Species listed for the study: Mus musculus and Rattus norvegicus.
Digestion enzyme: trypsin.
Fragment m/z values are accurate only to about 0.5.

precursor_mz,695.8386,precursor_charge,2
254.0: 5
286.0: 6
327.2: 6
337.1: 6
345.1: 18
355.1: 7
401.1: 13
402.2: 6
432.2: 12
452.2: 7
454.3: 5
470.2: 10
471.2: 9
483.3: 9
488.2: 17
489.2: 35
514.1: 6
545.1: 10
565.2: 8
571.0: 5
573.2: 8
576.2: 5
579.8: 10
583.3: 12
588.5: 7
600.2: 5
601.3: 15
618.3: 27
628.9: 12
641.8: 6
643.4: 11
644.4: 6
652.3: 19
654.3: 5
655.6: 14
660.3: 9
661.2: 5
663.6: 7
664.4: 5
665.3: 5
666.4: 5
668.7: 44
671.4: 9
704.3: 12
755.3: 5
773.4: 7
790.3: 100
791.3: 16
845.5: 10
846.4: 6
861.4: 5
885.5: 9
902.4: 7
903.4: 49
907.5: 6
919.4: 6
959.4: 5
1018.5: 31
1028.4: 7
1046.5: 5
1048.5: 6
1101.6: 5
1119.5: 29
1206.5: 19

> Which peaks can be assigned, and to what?
432.2 (y4) | 489.2 (y5) | 618.3 (y6) | 790.3 (y8) | 903.4 (y9) | 452.2 (y9^2+) | 1018.5 (y10) | 1119.5 (y11) | 1206.5 (y12) | 652.3 (y13^2+) | 488.2 (b5) | 601.3 (b6) | 902.4 (b9) | 959.4 (b10) | 1046.5 (b11) | 327.2 (y3-H2O) | 600.2 (y6-H2O) | 885.5 (y9-H2O) | 1101.6 (y11-H2O) | 643.4 (y13-H2O^2+) | 254.0 (b3-H2O) | 355.1 (b4-H2O) | 470.2 (b5-H2O) | 583.3 (b6-H2O) | 755.3 (b8-H2O) | 1028.4 (b11-H2O) | 573.2 (a6) | 345.1 (y3 or a4) | 791.3 (y8 isotope)

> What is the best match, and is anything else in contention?
SPSTDITAEGSPTK
Confidence: 0.99

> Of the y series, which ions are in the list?
y4, y5, y6, y8, y9, y10, y11, y12 and y13.

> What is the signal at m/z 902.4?
The ion at m/z 902.4 is b9, corresponding to the first 9 residues (SPSTDITAE), charge 1+.

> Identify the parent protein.
Potassium voltage-gated channel subfamily KQT member 5 (Kcnq5, Q9JK45, Mus musculus), residues 448 to 461; it is shared, with other genes numbering 1.